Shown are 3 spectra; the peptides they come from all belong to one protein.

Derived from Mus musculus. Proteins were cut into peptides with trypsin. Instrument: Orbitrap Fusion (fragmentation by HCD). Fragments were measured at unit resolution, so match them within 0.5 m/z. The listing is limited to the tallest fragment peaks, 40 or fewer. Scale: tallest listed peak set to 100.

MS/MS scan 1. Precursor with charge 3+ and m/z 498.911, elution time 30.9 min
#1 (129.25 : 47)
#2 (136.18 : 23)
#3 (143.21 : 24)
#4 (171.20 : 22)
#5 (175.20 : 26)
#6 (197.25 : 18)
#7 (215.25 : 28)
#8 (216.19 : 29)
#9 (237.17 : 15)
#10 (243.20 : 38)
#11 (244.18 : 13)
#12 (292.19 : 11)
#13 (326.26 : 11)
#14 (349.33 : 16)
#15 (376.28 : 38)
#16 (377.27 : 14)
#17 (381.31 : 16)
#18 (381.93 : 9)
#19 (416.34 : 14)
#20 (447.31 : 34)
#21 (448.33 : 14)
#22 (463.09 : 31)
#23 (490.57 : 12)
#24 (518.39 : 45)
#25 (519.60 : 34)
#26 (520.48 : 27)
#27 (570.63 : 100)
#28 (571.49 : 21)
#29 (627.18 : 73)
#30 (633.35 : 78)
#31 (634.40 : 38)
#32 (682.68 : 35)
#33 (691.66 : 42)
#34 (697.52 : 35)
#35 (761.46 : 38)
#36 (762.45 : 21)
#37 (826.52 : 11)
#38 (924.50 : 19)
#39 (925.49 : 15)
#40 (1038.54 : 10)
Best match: (+42.01)-AELTNYKDAASNR
Est. probability: 0.99
Other candidates: none in contention
Matched peaks:
#1 (129.25 : 47) "?"
#2 (136.18 : 23) "immonium Y"
#3 (143.21 : 24) "?"
#4 (171.20 : 22) "?"
#5 (175.20 : 26) "y1"
#6 (197.25 : 18) "?"
#7 (215.25 : 28) "a2"
#8 (216.19 : 29) "?"
#9 (237.17 : 15) "?"
#10 (243.20 : 38) "b2"
#11 (244.18 : 13) "?"
#12 (292.19 : 11) "?"
#13 (326.26 : 11) "?"
#14 (349.33 : 16) "?"
#15 (376.28 : 38) "y3"
#16 (377.27 : 14) "?"
#17 (381.31 : 16) "y7²⁺"
#18 (381.93 : 9) "?"
#19 (416.34 : 14) "?"
#20 (447.31 : 34) "y4"
#21 (448.33 : 14) "y4 13C"
#22 (463.09 : 31) "y8²⁺"
#23 (490.57 : 12) "?"
#24 (518.39 : 45) "y5"
#25 (519.60 : 34) "?"
#26 (520.48 : 27) "?"
#27 (570.63 : 100) "y10²⁺"
#28 (571.49 : 21) "?"
#29 (627.18 : 73) "y11²⁺"
#30 (633.35 : 78) "y6"
#31 (634.40 : 38) "y6 13C"
#32 (682.68 : 35) "?"
#33 (691.66 : 42) "y12²⁺"
#34 (697.52 : 35) "?"
#35 (761.46 : 38) "y7"
#36 (762.45 : 21) "y7 13C"
#37 (826.52 : 11) "?"
#38 (924.50 : 19) "y8"
#39 (925.49 : 15) "?"
#40 (1038.54 : 10) "y9"

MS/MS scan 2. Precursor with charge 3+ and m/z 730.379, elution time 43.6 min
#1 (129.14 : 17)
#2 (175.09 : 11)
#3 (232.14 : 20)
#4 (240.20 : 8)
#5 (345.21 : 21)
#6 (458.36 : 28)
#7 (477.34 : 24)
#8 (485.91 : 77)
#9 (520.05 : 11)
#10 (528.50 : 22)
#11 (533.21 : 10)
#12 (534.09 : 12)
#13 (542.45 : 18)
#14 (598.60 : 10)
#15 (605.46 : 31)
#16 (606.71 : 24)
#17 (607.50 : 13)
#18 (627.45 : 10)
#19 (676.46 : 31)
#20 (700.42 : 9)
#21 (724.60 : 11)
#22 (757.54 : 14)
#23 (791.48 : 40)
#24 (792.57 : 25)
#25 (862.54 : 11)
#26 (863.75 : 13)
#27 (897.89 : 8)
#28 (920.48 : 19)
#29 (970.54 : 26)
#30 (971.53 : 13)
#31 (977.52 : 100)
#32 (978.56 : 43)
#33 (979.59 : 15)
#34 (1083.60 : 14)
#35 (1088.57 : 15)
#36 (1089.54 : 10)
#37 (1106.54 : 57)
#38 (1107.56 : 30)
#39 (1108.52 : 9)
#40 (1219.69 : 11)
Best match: KQKELGNGDIEGEDAFLLGR
Est. probability: 0.99
Other candidates: none in contention
Matched peaks:
#1 (129.14 : 17) "b2²⁺"
#2 (175.09 : 11) "y1"
#3 (232.14 : 20) "y2"
#4 (240.20 : 8) "b2-NH3"
#5 (345.21 : 21) "y3"
#6 (458.36 : 28) "y4"
#7 (477.34 : 24) "?"
#8 (485.91 : 77) "b9²⁺"
#9 (520.05 : 11) "?"
#10 (528.50 : 22) "?"
#11 (533.21 : 10) "?"
#12 (534.09 : 12) "?"
#13 (542.45 : 18) "b10²⁺"
#14 (598.60 : 10) "?"
#15 (605.46 : 31) "y5"
#16 (606.71 : 24) "b11²⁺"
#17 (607.50 : 13) "?"
#18 (627.45 : 10) "b5"
#19 (676.46 : 31) "y6"
#20 (700.42 : 9) "?"
#21 (724.60 : 11) "p-H2O³⁺"
#22 (757.54 : 14) "b14²⁺"
#23 (791.48 : 40) "y7"
#24 (792.57 : 25) "y7 13C"
#25 (862.54 : 11) "?"
#26 (863.75 : 13) "?"
#27 (897.89 : 8) "?"
#28 (920.48 : 19) "y8"
#29 (970.54 : 26) "b9"
#30 (971.53 : 13) "b9 13C"
#31 (977.52 : 100) "y9"
#32 (978.56 : 43) "y9 13C"
#33 (979.59 : 15) "?"
#34 (1083.60 : 14) "b10"
#35 (1088.57 : 15) "y10-H2O"
#36 (1089.54 : 10) "y10-H2O 13C"
#37 (1106.54 : 57) "y10"
#38 (1107.56 : 30) "y10 13C"
#39 (1108.52 : 9) "?"
#40 (1219.69 : 11) "y11"

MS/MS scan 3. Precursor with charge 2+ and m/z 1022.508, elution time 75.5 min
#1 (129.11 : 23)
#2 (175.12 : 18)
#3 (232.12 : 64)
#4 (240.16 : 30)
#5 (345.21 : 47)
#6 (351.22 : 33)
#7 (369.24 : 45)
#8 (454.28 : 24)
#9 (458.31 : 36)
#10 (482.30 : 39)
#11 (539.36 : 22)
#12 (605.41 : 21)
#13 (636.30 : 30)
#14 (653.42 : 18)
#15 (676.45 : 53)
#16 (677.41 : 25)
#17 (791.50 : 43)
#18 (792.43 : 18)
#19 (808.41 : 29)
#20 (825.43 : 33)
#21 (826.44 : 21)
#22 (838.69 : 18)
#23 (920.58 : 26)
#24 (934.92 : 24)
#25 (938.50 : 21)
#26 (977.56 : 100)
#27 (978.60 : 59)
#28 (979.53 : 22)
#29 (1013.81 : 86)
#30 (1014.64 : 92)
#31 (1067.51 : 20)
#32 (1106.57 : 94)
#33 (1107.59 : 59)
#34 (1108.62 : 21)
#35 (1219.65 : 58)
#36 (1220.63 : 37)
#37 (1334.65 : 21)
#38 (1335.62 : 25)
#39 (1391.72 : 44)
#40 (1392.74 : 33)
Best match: (-17.03)-QKELGNGDIEGEDAFLLGR
Est. probability: 0.99
Other candidates: none in contention
Matched peaks:
#1 (129.11 : 23) "?"
#2 (175.12 : 18) "y1"
#3 (232.12 : 64) "y2"
#4 (240.16 : 30) "b2"
#5 (345.21 : 47) "y3"
#6 (351.22 : 33) "b3-H2O"
#7 (369.24 : 45) "b3"
#8 (454.28 : 24) "a4"
#9 (458.31 : 36) "y4"
#10 (482.30 : 39) "b4"
#11 (539.36 : 22) "b5"
#12 (605.41 : 21) "y5"
#13 (636.30 : 30) "b6-NH3"
#14 (653.42 : 18) "b6"
#15 (676.45 : 53) "y6"
#16 (677.41 : 25) "y6 13C"
#17 (791.50 : 43) "y7"
#18 (792.43 : 18) "y7 13C"
#19 (808.41 : 29) "b8-NH3"
#20 (825.43 : 33) "b8"
#21 (826.44 : 21) "b8 13C"
#22 (838.69 : 18) "y16²⁺"
#23 (920.58 : 26) "y8"
#24 (934.92 : 24) "?"
#25 (938.50 : 21) "b9"
#26 (977.56 : 100) "y9"
#27 (978.60 : 59) "y9 13C"
#28 (979.53 : 22) "?"
#29 (1013.81 : 86) "p-H2O²⁺"
#30 (1014.64 : 92) "?"
#31 (1067.51 : 20) "b10"
#32 (1106.57 : 94) "y10"
#33 (1107.59 : 59) "y10 13C"
#34 (1108.62 : 21) "?"
#35 (1219.65 : 58) "y11"
#36 (1220.63 : 37) "y11 13C"
#37 (1334.65 : 21) "y12"
#38 (1335.62 : 25) "?"
#39 (1391.72 : 44) "y13"
#40 (1392.74 : 33) "y13 13C"

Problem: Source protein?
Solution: Leucine zipper protein 1 (Luzp1, Q8R4U7).

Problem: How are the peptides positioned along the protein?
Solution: AELTNYKDAASNR (2-14), KQKELGNGDIEGEDAFLLGR (350-369), QKELGNGDIEGEDAFLLGR (351-369).

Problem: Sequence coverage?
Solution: Of 1068 residues, they cover 33 (3%).